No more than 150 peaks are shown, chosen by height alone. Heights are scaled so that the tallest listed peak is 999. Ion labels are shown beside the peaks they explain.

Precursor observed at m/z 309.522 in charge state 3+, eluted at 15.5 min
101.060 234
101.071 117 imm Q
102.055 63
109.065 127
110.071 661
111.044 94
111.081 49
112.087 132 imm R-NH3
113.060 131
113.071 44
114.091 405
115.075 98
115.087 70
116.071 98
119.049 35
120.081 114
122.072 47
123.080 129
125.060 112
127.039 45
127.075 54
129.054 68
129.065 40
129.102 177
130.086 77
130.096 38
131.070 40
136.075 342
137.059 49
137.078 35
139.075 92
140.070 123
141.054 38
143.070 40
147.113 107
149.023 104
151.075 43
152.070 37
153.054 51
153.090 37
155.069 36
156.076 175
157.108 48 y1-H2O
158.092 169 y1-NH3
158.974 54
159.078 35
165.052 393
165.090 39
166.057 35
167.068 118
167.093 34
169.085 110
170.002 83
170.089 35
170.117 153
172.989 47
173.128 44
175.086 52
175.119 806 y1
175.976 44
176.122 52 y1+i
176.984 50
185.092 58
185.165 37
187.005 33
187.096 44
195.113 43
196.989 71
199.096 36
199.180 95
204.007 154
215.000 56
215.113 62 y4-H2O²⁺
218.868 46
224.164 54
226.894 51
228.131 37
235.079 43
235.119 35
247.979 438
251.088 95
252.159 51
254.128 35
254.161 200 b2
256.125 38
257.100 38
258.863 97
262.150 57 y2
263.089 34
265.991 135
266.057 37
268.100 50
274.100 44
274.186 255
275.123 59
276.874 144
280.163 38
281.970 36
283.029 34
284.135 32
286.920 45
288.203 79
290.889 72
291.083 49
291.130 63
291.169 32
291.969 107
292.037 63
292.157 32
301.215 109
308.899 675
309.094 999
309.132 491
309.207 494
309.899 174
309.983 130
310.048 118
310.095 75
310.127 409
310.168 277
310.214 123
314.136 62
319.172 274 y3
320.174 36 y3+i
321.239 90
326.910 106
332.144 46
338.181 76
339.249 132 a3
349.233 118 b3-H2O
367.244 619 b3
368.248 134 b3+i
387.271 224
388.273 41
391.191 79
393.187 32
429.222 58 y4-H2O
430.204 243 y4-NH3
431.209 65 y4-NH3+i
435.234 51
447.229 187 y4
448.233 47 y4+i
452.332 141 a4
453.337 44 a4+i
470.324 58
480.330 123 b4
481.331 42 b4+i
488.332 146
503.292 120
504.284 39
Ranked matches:
* RPLIQGSR 0.99
Elemental formula: C39H71N15O11 | Calculated monoisotopic mass: 925.5457 Da | Explained intensity: 22% | Backbone bonds with an ion: 6 of 7 | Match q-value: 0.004 | Stretches of unproven order: R1-P2

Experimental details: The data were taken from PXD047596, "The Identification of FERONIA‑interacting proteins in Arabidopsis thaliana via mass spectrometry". The biological source of the sample is Arabidopsis thaliana. The digest was prepared with trypsin. The mass spectrometer used was Q Exactive HF-X, with HCD as the fragmentation method.